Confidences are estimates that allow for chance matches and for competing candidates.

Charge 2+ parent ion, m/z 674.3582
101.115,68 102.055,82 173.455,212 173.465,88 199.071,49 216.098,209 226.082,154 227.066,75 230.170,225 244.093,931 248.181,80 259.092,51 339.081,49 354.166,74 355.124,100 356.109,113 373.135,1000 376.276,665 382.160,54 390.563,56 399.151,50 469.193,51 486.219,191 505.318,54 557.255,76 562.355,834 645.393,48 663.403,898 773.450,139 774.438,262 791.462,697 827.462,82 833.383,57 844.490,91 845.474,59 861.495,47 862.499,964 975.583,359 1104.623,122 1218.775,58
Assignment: NEELAQTWK[TMT6plex]
Est. probability: 0.99
Lower-ranked matches: none close
Mods: a TMT 6/10/11-plex tag on K9 | Elemental formula: C57[13C]4H95N14[15N]O19 | Calculated monoisotopic mass: 1346.7033 Da | Taxon: Homo sapiens | Order not shown by the fragments: N1-E2
Matched peaks:
- 376.276: y1 +K[TMT6plex]
- 562.355: y2 +W
- 663.403: y3 +T
- 791.462: y4 +Q
- 862.499: y5 +A
- 975.583: y6 +L
- 1104.623: y7 +E
- 244.093: b2 +NE
- 373.135: b3 +E
- 486.219: b4 +L
- 557.255: b5 +A
- 645.393: y3-H2O
- 773.450: y4-H2O
- 774.438: y4-NH3
- 844.490: y5-H2O
- 845.474: y5-NH3
- 226.082: b2-H2O
- 227.066: b2-NH3
- 355.124: b3-H2O
- 356.109: b3-NH3
- 469.193: b4-NH3
- 216.098: a2
- 259.092: internal EE
- 102.055: imm E
- 230.170: tag ion

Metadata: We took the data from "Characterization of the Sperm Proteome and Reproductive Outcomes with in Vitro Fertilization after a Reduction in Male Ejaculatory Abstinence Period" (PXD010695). Biological source: Homo sapiens. The proteins had been digested by trypsin. The instrument was Orbitrap Fusion, and the fragmentation method was HCD.